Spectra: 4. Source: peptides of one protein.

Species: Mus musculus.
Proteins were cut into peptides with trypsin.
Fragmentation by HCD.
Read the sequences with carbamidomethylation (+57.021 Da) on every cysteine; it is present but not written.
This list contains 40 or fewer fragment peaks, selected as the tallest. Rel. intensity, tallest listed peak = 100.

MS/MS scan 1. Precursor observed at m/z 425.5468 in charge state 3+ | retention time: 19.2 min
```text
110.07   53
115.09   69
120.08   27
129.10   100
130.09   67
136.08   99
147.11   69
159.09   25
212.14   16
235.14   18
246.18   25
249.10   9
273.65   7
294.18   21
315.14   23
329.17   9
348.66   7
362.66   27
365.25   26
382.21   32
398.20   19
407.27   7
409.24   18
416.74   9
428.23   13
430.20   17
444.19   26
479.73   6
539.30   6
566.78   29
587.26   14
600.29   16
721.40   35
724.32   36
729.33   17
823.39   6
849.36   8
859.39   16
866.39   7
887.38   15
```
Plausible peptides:
- (carb)-VWRDEHYVK (very likely)
Ion assignments:
mz,ion
110.07,H immonium
115.09,a1
129.10,y1-H2O
130.09,y1-NH3
136.08,Y immonium
147.11,y1
159.09,W immonium
246.18,y2
273.65,y4^2+
329.17,y5-H2O^2+
409.24,y3
566.78,y8^2+
587.26,int WRDE
600.29,b4
729.33,b5
849.36,b6-NH3
866.39,b6

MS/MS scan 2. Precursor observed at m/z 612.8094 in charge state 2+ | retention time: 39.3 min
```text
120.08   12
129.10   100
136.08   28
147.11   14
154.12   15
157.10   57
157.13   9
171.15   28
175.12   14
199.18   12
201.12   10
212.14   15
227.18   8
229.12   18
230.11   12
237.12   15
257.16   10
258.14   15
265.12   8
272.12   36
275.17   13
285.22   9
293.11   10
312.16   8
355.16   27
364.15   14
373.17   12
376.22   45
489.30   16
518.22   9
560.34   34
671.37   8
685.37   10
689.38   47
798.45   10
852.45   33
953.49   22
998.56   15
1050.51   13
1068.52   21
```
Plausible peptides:
- (carb)-LDTYEALTQK (very likely)
Ion assignments:
mz,ion
129.10,a1
136.08,Y immonium
147.11,y1
157.10,b1
230.11,int TQ
237.12,int TY-CO
257.16,y2-H2O
258.14,y2-NH3
265.12,int TY
272.12,b2
275.17,y2
293.11,int YE
355.16,b3-H2O
364.15,int YEA
373.17,b3
376.22,y3
489.30,y4
518.22,b4-H2O
560.34,y5
671.37,y6-H2O
689.38,y6
852.45,y7
953.49,y8
1050.51,y9-H2O
1068.52,y9

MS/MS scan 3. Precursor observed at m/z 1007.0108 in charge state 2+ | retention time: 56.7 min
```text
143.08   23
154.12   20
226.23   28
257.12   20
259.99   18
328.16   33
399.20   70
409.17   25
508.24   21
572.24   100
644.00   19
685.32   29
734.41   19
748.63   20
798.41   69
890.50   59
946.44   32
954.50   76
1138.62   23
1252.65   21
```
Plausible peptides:
- (carb)-VANAQSFNAIGVLIYM(ox)DK (very likely)
Ion assignments:
mz,ion
143.08,b1
257.12,int ANA
328.16,b3
399.20,b4
409.17,y3
508.24,y4-CH4SO
572.24,y4
685.32,y5
734.41,y6-CH4SO
798.41,y6
890.50,y8-CH4SO
946.44,b9
954.50,y8
1138.62,y10
1252.65,y11

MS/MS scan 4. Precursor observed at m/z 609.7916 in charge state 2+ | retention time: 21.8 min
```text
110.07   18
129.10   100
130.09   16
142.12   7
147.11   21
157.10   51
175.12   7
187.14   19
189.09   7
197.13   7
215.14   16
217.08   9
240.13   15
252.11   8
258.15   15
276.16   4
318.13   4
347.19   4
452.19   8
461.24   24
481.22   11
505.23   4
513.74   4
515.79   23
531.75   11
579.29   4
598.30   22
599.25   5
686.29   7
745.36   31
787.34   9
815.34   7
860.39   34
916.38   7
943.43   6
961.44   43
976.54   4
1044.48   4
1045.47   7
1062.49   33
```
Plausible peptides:
- (carb)-LTTDFHNAEK (very likely)
Ion assignments:
mz,ion
110.07,H immonium
129.10,a1
130.09,y1-NH3
147.11,y1
157.10,b1
189.09,int TD-CO
217.08,int TD
240.13,b2-H2O
252.11,int HN
258.15,b2
276.16,y2
318.13,int TTD
347.19,y3
452.19,int HNAE
461.24,y4
481.22,y8^2+
531.75,y9^2+
598.30,y5
745.36,y6
860.39,y7
943.43,b8
961.44,y8
1044.48,y9-H2O
1045.47,y9-NH3
1062.49,y9

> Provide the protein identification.
Transferrin receptor protein 1 (Tfrc, Q62351).

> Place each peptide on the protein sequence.
VWRDEHYVK (183-191), VANAQSFNAIGVLIYMDK (270-287), LDTYEALTQK (573-582), LTTDFHNAEK (659-668).

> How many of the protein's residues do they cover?
Out of 763 residues, 47; that is 6%.